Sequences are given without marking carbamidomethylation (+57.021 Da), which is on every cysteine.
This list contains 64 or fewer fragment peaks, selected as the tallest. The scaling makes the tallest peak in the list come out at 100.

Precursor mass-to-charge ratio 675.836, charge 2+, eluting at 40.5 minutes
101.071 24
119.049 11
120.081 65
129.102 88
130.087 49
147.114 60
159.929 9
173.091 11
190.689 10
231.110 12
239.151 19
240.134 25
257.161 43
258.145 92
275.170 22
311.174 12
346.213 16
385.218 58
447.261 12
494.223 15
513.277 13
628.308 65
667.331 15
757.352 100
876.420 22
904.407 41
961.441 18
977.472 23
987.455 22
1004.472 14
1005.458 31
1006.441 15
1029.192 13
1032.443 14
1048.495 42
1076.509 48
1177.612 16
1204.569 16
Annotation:
y1 +K: 147.114
y2 +Q: 275.170
y3 +A: 346.213
y4 +T: 447.261
b3 +RLD: 385.218
b4 +Q: 513.277
b5 +D: 628.308
b6 +E: 757.352
b7 +F: 904.407
b8 +T: 1005.458
b9 +A: 1076.509
b10 +Q: 1204.569
y1-H2O: 129.102
y1-NH3: 130.087
y2-H2O: 257.161
y2-NH3: 258.145
b8-H2O: 987.455
b8-H2O++: 494.223
a7: 876.420
a8: 977.472
precursor-NH3++: 667.331
internal TA: 173.091
Imm-Q: 101.071
Imm-F: 120.081
Leading candidate: RLDQDEFTAQK [99%]
Chemical formula: C57H91N17O21
Monoisotopic mass: 1349.6575 Da
Bond coverage: 8 of 10
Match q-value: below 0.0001
Protein match: DNA gyrase subunit A (gyrA, P72524)
Protein positions: 515-525
Protein's organism: Streptococcus pneumoniae
Measured neutral mass: 1349.657 Da
Order not shown by the fragments: R1-D3

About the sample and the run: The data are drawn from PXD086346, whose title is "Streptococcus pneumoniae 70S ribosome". Source organism: Streptococcus pneumoniae TIGR4. The sample: strain: TIGR4; material: purified 70S ribosome; extract: in-gel trypsin digest, three gel slices. The protease here was trypsin. The instrument in this experiment was Q Exactive HF.